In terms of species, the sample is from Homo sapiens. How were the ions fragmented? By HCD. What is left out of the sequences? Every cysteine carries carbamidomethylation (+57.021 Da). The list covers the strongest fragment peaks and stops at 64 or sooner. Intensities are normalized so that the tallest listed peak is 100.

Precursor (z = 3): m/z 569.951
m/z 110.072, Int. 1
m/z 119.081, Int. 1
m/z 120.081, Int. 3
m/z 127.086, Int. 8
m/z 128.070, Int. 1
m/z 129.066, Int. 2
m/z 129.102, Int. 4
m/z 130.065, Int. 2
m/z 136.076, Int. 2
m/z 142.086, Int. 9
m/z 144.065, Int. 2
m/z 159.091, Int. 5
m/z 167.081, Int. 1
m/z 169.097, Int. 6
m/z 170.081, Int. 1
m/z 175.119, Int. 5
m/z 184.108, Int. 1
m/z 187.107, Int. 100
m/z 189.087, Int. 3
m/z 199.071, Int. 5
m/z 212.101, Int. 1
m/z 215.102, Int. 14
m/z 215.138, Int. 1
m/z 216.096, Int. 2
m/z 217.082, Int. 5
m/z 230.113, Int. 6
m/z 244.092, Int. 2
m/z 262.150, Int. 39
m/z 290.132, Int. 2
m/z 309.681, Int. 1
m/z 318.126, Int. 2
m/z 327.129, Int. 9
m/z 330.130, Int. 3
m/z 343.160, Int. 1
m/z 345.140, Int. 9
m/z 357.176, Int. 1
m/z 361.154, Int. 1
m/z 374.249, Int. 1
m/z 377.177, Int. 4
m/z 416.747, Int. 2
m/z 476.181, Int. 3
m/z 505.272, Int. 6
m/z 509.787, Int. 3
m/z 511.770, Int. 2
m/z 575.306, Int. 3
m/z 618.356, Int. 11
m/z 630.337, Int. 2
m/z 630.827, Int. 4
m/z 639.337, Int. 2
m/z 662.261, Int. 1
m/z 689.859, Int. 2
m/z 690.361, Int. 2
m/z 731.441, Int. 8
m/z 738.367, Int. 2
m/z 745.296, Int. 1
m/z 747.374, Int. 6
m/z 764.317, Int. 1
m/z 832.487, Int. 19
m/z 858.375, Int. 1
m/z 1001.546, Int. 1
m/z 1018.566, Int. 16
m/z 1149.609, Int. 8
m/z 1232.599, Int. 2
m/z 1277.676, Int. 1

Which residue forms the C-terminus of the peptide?
The residue is arginine (R).

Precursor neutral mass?
1706.831 Da, which is the difference m/z − 1.00728 multiplied by 3.

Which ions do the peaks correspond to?
  187.11 a2
  262.15 y2
  832.49 y7
  1018.57 y8
  215.10 b2
  618.36 y5
  327.13 int DTQ-18
  345.14 int DTQ
  1149.61 y9
  731.44 y6
  747.37 y12^2
  230.11 int TQ
  505.27 y4
  175.12 y1
  159.09 immonium W
  199.07 int DT-18
  217.08 int DT
  377.18 y3
  630.83 y10-17^2
  509.79 y8^2
  189.09 int DT-28
  575.31 y9^2
  476.18 int DTQM
  330.13 b3
  290.13 int MW-28
  416.75 y7^2
  738.37 y12-18^2
  690.36 y11^2 M+1
  630.34 y10-18^2
  318.13 int MW
  639.34 y10^2
  689.86 y11^2
  212.10 int TQ-18
  361.15 int TQM
  1001.55 y8-17
  215.14 int TI
  309.68 y5^2
  1277.68 y10

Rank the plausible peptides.
DVDTQMWTILKDSR, secure

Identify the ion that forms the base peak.
m/z 187.107 is a2: the first 2 residues (DV), charge 1+, minus CO.

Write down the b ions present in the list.
b2 and b3.

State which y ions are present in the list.
y1, y2, y3, y4, y5, y6, y7, y8, y9, y10, y11 and y12.

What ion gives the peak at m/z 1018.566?
It is y8 at m/z 1018.566: the last 8 residues (WTILKDSR), charge 1+.